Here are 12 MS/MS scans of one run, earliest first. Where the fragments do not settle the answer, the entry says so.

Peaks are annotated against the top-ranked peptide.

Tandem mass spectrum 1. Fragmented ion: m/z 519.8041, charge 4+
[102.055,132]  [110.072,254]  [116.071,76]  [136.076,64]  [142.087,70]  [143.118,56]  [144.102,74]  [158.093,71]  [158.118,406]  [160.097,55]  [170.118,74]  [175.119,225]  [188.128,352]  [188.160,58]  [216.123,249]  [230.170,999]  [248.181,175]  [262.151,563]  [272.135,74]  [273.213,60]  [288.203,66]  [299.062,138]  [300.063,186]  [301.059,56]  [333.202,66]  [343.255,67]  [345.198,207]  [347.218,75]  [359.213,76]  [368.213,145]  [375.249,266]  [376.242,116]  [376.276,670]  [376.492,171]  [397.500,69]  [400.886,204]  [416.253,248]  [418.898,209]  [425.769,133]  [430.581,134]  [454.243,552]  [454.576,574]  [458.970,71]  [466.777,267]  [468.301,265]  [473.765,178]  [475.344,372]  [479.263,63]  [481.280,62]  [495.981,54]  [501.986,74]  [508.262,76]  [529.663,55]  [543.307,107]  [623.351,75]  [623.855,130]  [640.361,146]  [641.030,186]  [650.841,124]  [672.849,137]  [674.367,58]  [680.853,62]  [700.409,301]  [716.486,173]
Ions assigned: y1 376.28; y2 475.34; y4 716.49; y8^2 623.35; b1 359.21; b3^2 416.25; b4^2 473.77; b5^3 368.21; b7^2 680.85; b7^3 454.24; b5-NH3^2 543.31; imm E 102.06; whole tag 230.17; b7^3 isotope 454.58
Suggested sequence: (+229.16)-EK(+229.16)DDRED(+14.02)QLVK(+229.16) (0.65) / (+229.16)-EK(+229.16)DDRE(+14.02)DQLVK(+229.16) (0.20)
Too few site-determining ions to place the modification firmly.

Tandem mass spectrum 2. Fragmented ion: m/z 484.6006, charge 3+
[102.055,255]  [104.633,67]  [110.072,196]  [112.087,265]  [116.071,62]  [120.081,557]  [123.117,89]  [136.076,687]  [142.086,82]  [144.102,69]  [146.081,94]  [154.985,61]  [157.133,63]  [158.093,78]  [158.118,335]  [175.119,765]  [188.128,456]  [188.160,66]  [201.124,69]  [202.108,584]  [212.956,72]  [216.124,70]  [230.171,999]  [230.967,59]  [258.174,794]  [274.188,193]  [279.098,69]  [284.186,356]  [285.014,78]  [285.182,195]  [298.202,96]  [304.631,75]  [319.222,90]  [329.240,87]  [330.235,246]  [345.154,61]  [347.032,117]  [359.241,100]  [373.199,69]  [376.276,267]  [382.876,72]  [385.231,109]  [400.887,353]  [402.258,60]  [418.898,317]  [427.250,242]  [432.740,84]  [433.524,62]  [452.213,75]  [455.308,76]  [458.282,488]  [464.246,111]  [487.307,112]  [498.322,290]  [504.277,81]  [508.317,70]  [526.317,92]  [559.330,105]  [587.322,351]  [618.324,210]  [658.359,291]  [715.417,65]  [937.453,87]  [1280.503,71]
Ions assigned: y1 175.12; y3 402.26; y4^2 258.17; y7^2 432.74; b1 329.24; b2 458.28; b3 587.32; b4 658.36; y1-NH3 158.09; y3-NH3 385.23; a3 559.33; imm E 102.06; imm R-NH3 112.09; imm Y 136.08; whole tag 230.17
Suggested sequence: (+229.16)-VEEAYDLARR at M+1 (0.99)
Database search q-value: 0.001

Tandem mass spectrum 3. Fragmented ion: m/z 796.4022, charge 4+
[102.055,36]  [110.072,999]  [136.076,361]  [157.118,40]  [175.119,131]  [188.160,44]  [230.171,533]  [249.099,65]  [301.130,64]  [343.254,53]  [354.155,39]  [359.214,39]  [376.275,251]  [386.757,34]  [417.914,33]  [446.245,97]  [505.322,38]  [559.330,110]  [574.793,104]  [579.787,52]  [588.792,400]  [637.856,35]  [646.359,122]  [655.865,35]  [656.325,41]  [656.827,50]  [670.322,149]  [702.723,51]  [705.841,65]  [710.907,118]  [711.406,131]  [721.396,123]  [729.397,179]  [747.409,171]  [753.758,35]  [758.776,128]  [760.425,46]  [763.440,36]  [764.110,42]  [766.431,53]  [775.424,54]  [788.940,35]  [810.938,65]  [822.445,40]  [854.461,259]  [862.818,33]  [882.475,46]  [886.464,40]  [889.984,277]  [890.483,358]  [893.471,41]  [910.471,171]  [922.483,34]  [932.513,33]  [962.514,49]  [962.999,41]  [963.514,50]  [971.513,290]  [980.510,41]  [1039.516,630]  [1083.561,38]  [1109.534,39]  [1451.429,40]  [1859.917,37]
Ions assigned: y1 376.28; y2 505.32; y4 721.40; y5 822.45; y6 893.47; y7 980.51; y12^2 886.46; b1 359.21; b2 446.25; b3 559.33; b4 646.36; b5 747.41; b6 910.47; b7 1039.52; b8^2 588.79; b9^2 670.32; b10^2 705.84; y7-H2O 962.51; y12-CH4SO^2 854.46; b5-H2O 729.40; b8-H2O^2 579.79; a6 882.48; int HY 301.13; imm E 102.06; imm H 110.07; imm Y 136.08; whole tag 230.17; y7-H2O isotope 963.51
Suggested sequence: (+229.16)-ESLSTYEHYASAEM(+15.99)K(+229.16)SATSEEK(+229.16) at M+1 (0.99)
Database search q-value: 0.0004

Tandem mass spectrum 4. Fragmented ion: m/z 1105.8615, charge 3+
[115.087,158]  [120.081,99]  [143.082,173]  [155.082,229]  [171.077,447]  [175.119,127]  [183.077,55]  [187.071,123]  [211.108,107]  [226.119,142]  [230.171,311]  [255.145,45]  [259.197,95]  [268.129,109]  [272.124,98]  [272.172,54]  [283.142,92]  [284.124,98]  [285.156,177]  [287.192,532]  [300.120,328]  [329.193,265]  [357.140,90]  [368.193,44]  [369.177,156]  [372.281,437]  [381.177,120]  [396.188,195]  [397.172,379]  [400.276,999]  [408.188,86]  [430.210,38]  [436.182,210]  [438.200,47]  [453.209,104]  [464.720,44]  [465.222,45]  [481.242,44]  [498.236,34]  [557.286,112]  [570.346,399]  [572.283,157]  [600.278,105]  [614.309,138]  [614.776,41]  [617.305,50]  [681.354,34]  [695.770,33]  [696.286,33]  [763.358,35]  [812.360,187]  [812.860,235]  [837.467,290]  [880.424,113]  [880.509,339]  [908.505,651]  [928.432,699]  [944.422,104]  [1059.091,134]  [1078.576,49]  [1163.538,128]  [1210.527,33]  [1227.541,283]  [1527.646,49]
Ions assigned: y1 175.12; y2 272.17; y3 329.19; y5 557.29; y6 614.31; y10 928.43; y10^2 464.72; y13 1227.54; y17^2 812.36; b1 287.19; b2 400.28; b4 570.35; b7 837.47; b8 908.51; b10 1078.58; y2-NH3 255.15; y13-NH3 1210.53; a1 259.20; a2 372.28; a8 880.51; int P(+15.99)G-CO 143.08; int PG 155.08; int P(+15.99)G 171.08; int GE 187.07; int P(+15.99)P 211.11; int PQ 226.12; int GP(+15.99)P 268.13; int GPQ 283.14; int P(+15.99)GP(+15.99) 284.12; int P(+15.99)GE 300.12; int GEP(+15.99)G 357.14; int P(+15.99)GP(+15.99)P 381.18; int P(+15.99)GPQ 396.19; int PP(+15.99)GE 397.17; int PQGF 430.21; int P(+15.99)GP(+15.99)PG 438.20; int P(+15.99)GPQG 453.21; int P(+15.99)GPQGF 600.28; imm F 120.08; whole tag 230.17; y10^2 isotope 465.22; y17^2 isotope 812.86
Suggested sequence: (+229.16)-GLP(+15.99)GP(+15.99)PGAP(+15.99)GPQGFQGPP(+15.99)GEP(+15.99)GEP(+15.99)GGSGPMGPR (0.20) / (+229.16)-GLP(+15.99)GPP(+15.99)GAP(+15.99)GPQGFQGP(+15.99)PGEP(+15.99)GEP(+15.99)GGSGPMGPR (0.20)
Too few site-determining ions to place the modification firmly.

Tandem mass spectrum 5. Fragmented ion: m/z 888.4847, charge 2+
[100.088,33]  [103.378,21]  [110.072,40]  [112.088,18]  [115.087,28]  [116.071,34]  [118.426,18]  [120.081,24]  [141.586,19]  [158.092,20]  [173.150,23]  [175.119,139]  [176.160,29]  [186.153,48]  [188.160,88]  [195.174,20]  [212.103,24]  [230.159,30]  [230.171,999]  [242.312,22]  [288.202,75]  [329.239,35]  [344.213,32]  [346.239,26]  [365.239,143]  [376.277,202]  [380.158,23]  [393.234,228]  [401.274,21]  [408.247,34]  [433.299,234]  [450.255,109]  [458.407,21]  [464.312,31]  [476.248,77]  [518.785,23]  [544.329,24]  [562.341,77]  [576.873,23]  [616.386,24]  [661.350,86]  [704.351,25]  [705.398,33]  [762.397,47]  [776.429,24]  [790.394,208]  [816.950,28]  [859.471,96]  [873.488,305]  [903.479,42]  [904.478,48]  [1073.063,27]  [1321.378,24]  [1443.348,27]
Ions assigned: y1 376.28; y2 433.30; y3 562.34; y4 705.40; y5 776.43; y6 873.49; b1 393.23; b2 450.26; b4 661.35; b5 790.39; b6 903.48; y3-H2O 544.33; a1 365.24; a5 762.40; int PN 212.10; whole tag 230.17; b6 isotope 904.48
Suggested sequence: (+229.16)-YGPNELPAE(+14.02)EGK(+229.16) (0.90)
Precursor mass error: +2.3 ppm | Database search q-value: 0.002

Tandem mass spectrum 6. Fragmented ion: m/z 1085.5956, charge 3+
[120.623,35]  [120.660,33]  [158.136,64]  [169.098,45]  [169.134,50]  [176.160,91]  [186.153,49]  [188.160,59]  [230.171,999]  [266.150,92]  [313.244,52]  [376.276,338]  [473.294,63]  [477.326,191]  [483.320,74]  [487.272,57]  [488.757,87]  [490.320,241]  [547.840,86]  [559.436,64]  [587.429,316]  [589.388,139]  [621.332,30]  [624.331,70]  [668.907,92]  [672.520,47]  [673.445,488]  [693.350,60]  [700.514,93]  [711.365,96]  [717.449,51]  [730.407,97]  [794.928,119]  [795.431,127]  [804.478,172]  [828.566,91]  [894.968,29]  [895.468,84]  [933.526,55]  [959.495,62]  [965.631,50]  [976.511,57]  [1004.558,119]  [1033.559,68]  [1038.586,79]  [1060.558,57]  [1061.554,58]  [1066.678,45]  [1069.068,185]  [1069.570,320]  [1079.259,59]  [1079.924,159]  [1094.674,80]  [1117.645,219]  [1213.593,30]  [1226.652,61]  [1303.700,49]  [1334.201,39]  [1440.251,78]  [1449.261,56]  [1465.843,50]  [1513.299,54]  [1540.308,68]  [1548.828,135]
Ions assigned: y1 376.28; y2 490.32; y3 589.39; y4 717.45; y5 804.48; y6 933.53; y7 1004.56; y8 1117.65; y10 1303.70; y11^2 730.41; y12^2 794.93; y14^2 894.97; y15^2 959.50; b1 587.43; b2 700.51; b3 828.57; b4 965.63; b4^2 483.32; b5 1094.67; b5^2 547.84; b7^2 668.91; b8 1465.84; b14^2 1069.07; y2-NH3 473.29; b14-NH3^2 1060.56; a1 559.44; a2 672.52; a5 1066.68; prec-H2O^3 1079.26; whole tag 230.17; y12^2 isotope 795.43; y14^2 isotope 895.47; b14^2 isotope 1069.57
Suggested sequence: (+229.16)-K(+229.16)IQHELEEAEERADIAESQVNK(+229.16) at M+1 (0.50) / (+229.16)-K(+229.16)LQHELEEAEERADIAESQVNK(+229.16) at M+1 (0.50)
I/L variants: identical fragment masses.

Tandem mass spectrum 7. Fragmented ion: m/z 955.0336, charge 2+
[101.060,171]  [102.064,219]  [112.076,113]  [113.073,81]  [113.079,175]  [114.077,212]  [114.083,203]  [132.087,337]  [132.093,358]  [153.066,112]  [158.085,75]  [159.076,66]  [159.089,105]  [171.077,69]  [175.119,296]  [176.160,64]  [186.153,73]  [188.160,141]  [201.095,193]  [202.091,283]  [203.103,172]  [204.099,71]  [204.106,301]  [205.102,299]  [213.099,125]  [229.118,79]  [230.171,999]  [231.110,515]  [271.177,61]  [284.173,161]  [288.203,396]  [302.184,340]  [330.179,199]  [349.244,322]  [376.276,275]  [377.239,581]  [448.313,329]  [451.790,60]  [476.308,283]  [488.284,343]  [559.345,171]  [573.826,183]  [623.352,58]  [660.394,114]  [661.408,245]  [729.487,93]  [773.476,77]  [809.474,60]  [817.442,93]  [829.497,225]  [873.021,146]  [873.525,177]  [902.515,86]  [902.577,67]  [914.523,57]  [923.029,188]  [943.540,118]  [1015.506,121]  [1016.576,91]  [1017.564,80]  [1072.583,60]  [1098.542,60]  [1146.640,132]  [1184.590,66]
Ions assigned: y1 376.28; y3 661.41; y5 829.50; y6 943.54; y7 1072.58; b1 377.24; b2 476.31; b3-CH4SO 559.35; b4-CH4SO 660.39; b5-CH4SO 773.48; b6-CH4SO 902.52; a1 349.24; a2 448.31; prec-CH4SO^2 923.03; whole tag 230.17
Suggested sequence: (+229.16)-FVM(+15.99)TIENPAGK(+100.02)K(+229.16) (0.85)
Precursor mass error: +4.9 ppm | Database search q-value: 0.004

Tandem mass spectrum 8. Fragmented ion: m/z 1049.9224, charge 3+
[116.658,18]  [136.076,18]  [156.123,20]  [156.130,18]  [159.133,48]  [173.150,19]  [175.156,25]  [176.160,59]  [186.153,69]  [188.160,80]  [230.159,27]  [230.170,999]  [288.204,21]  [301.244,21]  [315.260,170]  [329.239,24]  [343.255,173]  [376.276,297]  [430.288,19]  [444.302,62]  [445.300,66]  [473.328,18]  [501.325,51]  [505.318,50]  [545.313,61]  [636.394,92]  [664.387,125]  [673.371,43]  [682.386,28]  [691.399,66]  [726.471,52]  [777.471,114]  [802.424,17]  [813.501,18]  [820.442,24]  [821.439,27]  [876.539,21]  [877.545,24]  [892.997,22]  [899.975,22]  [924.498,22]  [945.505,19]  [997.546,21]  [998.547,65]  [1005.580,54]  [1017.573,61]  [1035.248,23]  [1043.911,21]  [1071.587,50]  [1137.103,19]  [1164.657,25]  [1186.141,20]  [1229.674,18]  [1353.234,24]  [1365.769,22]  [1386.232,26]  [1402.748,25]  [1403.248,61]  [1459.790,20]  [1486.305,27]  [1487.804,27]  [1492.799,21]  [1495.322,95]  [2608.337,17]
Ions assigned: y1 376.28; y2 505.32; y3 691.40; y4 820.44; y7^2 682.39; y8 1492.80; y11^2 1071.59; y17^2 1402.75; b1 343.26; b2 444.30; b3 501.33; b4 664.39; b5 777.47; b6 876.54; b7 1005.58; b17^2 1386.23; y4-H2O 802.42; y7-H2O^2 673.37; a1 315.26; a3 473.33; a4 636.39; prec-NH3^3 1043.91; imm Y 136.08; whole tag 230.17; y4 isotope 821.44; b6 isotope 877.55; y17^2 isotope 1403.25
Suggested sequence: (+229.16)-ITGYIVEYK(+229.16)EEGK(+229.16)EEWEK(+229.16) at M+1 (0.99)
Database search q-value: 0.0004

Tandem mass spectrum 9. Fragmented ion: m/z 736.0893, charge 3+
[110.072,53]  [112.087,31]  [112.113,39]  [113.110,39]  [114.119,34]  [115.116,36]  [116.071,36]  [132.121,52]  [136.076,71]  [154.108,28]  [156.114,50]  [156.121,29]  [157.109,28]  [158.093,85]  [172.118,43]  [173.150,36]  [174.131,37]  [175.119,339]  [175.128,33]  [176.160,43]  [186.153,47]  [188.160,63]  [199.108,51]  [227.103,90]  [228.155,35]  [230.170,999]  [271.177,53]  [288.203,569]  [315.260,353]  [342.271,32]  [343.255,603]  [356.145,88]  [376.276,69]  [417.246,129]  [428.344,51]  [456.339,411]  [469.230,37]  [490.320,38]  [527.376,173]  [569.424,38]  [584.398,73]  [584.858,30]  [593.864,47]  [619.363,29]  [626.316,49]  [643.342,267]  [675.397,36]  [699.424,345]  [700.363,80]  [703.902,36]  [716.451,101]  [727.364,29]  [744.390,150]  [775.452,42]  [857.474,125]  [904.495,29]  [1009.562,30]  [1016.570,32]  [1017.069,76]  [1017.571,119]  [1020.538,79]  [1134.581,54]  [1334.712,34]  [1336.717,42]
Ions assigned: no assignments
Suggested sequence: unassigned

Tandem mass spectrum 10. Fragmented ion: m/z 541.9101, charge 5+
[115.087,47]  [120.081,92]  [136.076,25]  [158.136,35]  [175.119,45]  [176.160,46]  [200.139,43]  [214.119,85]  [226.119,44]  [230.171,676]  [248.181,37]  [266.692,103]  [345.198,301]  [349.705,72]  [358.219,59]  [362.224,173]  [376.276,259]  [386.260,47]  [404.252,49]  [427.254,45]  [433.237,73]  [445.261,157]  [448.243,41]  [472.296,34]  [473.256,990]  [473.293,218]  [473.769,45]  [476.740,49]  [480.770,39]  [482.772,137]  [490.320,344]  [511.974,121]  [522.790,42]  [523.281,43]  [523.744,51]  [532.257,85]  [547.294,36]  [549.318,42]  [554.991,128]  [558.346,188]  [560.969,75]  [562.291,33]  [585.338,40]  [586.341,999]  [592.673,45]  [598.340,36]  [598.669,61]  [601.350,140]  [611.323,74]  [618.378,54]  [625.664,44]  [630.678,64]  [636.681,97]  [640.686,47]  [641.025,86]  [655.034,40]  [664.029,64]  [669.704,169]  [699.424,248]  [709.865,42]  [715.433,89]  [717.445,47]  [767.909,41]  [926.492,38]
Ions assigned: y1 376.28; y2 490.32; y3 618.38; y4 715.43; y4^2 358.22; y9^3 523.28; y10^3 560.97; y11^3 598.67; y12^3 636.68; y13^3 669.70; b1 345.20; b2 473.26; b3 586.34; b4 699.42; y2-NH3 473.29; y3-NH3 601.35; y4-NH3^2 349.71; a2 445.26; a3 558.35; int VN 214.12; int PQ 226.12; whole tag 230.17
Suggested sequence: (+229.16)-DQLIVNLLK(+229.16)EEQAPQNK(+229.16) with a calcium ion in place of two protons (+37.947 Da) (unlocalised) (0.90)

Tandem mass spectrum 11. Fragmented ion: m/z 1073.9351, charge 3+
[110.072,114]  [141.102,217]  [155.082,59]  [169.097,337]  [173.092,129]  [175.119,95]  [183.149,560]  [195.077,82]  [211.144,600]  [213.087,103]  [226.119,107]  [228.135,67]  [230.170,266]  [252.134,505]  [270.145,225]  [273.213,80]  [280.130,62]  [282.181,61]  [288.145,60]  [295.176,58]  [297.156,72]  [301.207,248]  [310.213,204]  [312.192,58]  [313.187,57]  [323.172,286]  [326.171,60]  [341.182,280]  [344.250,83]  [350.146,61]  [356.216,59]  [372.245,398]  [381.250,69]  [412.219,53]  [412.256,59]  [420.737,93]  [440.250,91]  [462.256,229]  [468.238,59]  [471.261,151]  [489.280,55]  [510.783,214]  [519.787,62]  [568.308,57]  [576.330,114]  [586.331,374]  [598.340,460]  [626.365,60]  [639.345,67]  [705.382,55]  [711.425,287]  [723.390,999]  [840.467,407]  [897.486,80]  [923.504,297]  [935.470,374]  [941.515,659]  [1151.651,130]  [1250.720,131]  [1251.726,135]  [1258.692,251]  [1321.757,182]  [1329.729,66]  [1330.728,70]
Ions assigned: y1 175.12; y5 489.28; y6 586.33; y7 723.39; y9 935.47; y9^2 468.24; y12 1258.69; y13 1329.73; b1 301.21; b2 372.25; b4 598.34; b5 711.43; b6 840.47; b7 941.52; b9 1151.65; b10 1250.72; b11 1321.76; y7-H2O 705.38; b7-H2O 923.50; a1 273.21; a2 344.25; int AP-CO 141.10; int AT-H2O 155.08; int AP 169.10; int AT 173.09; int PL-CO 183.15; int PL 211.14; int PD 213.09; int VQ 228.14; int PAT-H2O 252.13; int PAT 270.15; int APL 282.18; int QAP 297.16; int PLV 310.21; int TPL 312.19; int LPD 326.17; int APAT 341.18; int PDH 350.15; int PLVA 381.25; int PATAA 412.22; int PATAV 440.25; int PATAVQ 568.31; imm H 110.07; whole tag 230.17; b10 isotope 1251.73; y13 isotope 1330.73
Suggested sequence: (+229.16)-AAPELETPLVAPATAVQAPLLPDHPATAAR at M+2 (0.99)
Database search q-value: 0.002

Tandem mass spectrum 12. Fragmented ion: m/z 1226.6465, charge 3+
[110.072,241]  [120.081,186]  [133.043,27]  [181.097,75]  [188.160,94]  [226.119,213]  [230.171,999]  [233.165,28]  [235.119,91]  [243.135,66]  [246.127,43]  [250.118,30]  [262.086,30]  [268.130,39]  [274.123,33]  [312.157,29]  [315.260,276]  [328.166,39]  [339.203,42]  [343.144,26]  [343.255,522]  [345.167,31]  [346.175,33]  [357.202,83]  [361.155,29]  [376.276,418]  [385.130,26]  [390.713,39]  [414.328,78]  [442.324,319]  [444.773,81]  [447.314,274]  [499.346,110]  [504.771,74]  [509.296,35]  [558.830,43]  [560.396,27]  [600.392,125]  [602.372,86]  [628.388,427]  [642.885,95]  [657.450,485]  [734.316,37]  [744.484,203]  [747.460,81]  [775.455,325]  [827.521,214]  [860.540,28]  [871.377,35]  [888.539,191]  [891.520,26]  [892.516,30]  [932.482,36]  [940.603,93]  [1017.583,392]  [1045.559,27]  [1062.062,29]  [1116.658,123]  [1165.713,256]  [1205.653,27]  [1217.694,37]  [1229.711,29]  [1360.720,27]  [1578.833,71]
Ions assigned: y1 376.28; y2 447.31; y3 560.40; y4 657.45; y5 744.48; y6 891.52; y9 1229.71; b1 343.26; b2 442.32; b3 499.35; b4 628.39; b5 775.46; b6 888.54; b7 1017.58; b8 1116.66; b9 1217.69; y6-CH4SO 827.52; y7-CH4SO 940.60; y9-CH4SO 1165.71; a1 315.26; a2 414.33; a4 600.39; a5 747.46; a6 860.54; int PQ 226.12; int HP 235.12; int LE 243.14; int C(+57.02)I-CO 246.13; int TC(+57.02) 262.09; int C(+57.02)I 274.12; int PTF-H2O 328.17; int PQI 339.20; int VTC(+57.02)-H2O 343.14; int PTF 346.18; int VTC(+57.02) 361.16; int PTFIC(+57.02)D 734.32; imm H 110.07; imm F 120.08; imm C(cam) 133.04; whole tag 230.17; y6 isotope 892.52
Suggested sequence: (+229.16)-LVGEFLEVTC(+57.02)ISPTFIC(+57.02)DHPQIM(+15.99)SPLAK(+229.16) at M+1 (0.99)
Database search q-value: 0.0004

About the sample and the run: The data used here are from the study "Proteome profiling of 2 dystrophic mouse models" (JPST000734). Sample: Mus musculus. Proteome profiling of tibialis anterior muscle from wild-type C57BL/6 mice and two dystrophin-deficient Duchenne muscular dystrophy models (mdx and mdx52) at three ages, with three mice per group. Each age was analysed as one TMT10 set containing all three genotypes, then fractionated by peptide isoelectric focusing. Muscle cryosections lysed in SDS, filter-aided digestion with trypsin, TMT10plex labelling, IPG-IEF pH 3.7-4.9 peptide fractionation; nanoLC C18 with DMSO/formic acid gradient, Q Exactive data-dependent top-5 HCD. Proteolytic enzyme: trypsin. The fragmentation method was HCD, and the measurements were made on Q Exactive.